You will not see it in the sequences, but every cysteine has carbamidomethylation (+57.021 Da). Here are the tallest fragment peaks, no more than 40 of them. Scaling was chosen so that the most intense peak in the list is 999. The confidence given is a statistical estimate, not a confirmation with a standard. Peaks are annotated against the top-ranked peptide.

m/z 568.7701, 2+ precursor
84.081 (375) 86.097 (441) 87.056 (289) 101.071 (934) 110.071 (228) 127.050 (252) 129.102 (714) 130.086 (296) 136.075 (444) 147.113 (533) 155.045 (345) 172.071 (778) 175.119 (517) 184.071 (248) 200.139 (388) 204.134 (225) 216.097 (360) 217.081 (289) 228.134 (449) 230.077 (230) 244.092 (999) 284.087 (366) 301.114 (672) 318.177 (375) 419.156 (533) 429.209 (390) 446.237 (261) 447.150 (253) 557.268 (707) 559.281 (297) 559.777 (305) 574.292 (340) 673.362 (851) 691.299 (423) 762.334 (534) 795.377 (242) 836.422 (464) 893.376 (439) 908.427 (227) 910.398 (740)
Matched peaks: none made
Best match: no confident match

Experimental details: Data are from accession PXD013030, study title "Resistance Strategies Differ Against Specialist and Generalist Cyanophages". Sample details: organism: Synechococcus; treatment: cyanophage infection. Proteins were proteolysed with trypsin. The instrument was Q Exactive, and the fragmentation method was HCD.